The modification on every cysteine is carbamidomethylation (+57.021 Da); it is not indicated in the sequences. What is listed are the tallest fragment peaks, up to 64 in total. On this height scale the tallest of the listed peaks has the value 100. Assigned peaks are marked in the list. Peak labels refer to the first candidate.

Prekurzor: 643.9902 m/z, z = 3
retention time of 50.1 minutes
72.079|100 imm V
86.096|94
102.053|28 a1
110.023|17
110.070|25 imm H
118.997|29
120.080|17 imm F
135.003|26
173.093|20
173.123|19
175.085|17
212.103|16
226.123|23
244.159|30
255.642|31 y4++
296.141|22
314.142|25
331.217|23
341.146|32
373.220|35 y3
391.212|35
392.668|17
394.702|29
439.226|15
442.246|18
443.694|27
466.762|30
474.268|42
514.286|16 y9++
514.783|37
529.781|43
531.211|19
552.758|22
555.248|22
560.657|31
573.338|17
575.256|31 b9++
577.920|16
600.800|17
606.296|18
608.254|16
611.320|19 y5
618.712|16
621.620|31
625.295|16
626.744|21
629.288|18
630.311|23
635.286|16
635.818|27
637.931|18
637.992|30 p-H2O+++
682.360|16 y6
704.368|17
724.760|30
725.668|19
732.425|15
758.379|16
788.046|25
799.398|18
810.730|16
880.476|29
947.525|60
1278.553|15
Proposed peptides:
* EFEREPDFVVATHPTR, probability 0.90
PTMs: none
Formula: C86H128N24O27
Theoretical neutral mass: 1928.9381 Da
Precursor mass error: +5.5 ppm
Matched intensity: 21%
Cleavages seen: 6 of 15
From protein: ABC transporter ATP-binding protein (rbsA, I3R4M4)
Precursor neutral mass: 1928.949 Da
Order not fixed by the main ion series: E1-D7, F8-V9, P14-R16

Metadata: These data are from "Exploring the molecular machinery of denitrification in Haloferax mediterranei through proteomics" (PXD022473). The analysed material came from Haloferax mediterranei ATCC 33500. Peptides were produced with trypsin as the protease. The technique used to fragment the peptides was CID.